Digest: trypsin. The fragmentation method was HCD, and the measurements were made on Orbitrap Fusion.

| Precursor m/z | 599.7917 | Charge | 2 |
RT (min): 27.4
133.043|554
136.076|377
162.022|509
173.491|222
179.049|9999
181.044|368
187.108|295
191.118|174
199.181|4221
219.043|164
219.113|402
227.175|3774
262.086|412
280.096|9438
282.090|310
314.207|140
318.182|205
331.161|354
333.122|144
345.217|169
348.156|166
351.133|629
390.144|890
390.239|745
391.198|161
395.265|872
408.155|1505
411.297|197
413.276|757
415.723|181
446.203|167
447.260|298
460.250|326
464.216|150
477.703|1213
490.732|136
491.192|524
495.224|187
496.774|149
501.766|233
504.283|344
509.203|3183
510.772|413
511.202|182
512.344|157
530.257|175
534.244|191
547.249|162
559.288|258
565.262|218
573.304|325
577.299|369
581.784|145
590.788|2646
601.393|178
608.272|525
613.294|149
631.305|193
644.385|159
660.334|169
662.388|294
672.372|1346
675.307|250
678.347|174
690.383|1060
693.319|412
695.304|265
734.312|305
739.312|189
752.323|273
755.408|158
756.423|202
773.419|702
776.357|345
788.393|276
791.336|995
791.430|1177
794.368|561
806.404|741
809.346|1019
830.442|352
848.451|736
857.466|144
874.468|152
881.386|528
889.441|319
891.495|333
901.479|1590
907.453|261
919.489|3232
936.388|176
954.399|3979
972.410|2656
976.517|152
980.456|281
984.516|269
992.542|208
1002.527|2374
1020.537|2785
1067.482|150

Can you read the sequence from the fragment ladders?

The 2+ precursor at m/z 599.7917 corresponds to a neutral mass of 1197.569 Da.

y ladder, starting at 19.018 for water plus a proton, read from the C-terminus:
y1 179.049: +160.031 = C(+57.02)
y2 280.096: +101.047 = T
y3 351.133: +71.037 = A
y4 408.155: +57.022 = G
y5 509.203: +101.048 = T
y6 608.272: +99.069 = V
y7 695.304: +87.032 = S
y8 752.323: +57.019 = G
y9 809.346: +57.023 = G
y10 972.410: +163.064 = Y
From the last y ion to the intact peptide (MH+): 226.17 = tentatively L/I + L/I

Starting from a proton (1.007), the b series reads from the N-terminus:
b2 227.175: +226.168 = tentatively L/I + L/I
b3 390.239: +163.064 = Y
b4 447.260: +57.021 = G
b5 504.283: +57.023 = G
b7 690.383: +186.100 = tentatively S + V, order unknown
b8 791.430: +101.047 = T
b9 848.451: +57.021 = G
b10 919.489: +71.038 = A
b11 1020.537: +101.048 = T
From the last b ion to the whole peptide (MH+ - H2O): 160.03 = C(+57.02)

Putting the steps together: [226.168]YGGSVTGATC[+57.0215]. This is not a full sequence.

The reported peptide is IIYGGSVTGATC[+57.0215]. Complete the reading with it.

II weighs 226.168, for the gap of 226.168.
Total: 1197.570 Da calculated, 1197.569 Da from the precursor.

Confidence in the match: confident
Fragment matches: 179.049: y1, 280.096: y2, 199.181: a2, 954.399: y10-H2O, 227.175: b2, 919.489: b10, 509.203: y5, 1020.537: b11, 972.410: y10, 590.788: precursor-H2O 2+, 1002.527: b11-H2O, 901.479: b10-H2O, 408.155: y4, 672.372: b7-H2O, 791.430: b8, 690.383: b7, 809.346: y9, 791.336: y9-H2O, 390.144: y4-H2O, 390.239: b3, 848.451: b9, 773.419: b8-H2O, 351.133: y3, 133.043: imm C(cam), 608.272: y6, 491.192: y5-H2O, 262.086: y2-H2O, 136.076: imm Y, 331.161: int TGAT, 830.442: b9-H2O, 504.283: b5, 891.495: a10, 573.304: b6-H2O, 734.312: y8-H2O, 447.260: b4, 187.108: int SV, 662.388: a7, 752.323: y8, 695.304: y7, 992.542: a11, 391.198: int IYGG, 1067.482: y11-H2O, 333.122: y3-H2O